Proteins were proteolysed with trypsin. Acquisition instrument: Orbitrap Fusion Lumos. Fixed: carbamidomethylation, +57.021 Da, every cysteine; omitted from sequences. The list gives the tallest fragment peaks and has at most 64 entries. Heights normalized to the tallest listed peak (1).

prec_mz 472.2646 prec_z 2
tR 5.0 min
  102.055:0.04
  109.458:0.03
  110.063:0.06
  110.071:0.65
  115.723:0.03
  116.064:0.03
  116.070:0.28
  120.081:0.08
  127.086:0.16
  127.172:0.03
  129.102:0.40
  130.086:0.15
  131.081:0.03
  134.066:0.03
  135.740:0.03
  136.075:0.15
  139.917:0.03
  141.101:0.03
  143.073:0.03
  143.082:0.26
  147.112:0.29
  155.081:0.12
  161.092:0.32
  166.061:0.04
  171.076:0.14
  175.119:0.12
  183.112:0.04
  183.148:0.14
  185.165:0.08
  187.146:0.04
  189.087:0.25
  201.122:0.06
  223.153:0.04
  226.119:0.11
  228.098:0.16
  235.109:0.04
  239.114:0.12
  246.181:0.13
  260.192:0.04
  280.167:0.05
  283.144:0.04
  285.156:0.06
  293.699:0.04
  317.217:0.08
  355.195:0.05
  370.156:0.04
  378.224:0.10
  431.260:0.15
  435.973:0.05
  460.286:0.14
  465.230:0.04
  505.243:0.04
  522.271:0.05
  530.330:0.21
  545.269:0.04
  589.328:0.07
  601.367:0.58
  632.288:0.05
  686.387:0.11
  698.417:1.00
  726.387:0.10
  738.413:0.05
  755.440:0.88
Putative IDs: {"STGPAVNGLK": 0.99}
Calculated monoisotopic mass: 942.5134 Da; Explained intensity: 59%; Precursor neutral mass: 942.515 Da; Stretches of unproven order: S1-T2
Peak identities: 127.086 = internal GP-CO | 129.102 = y1-H2O | 130.086 = y1-NH3 | 147.112 = y1 | 155.081 = internal GP | 161.092 = a2 | 171.076 = b2-H2O | 189.087 = b2 | 226.119 = internal GPA | 228.098 = b3-H2O | 260.192 = y2 | 285.156 = internal AVN | 317.217 = y3 | 378.224 = y8^2 | 431.260 = y4 | 530.330 = y5 | 601.367 = y6 | 698.417 = y7 | 738.413 = y8-NH3 | 755.440 = y8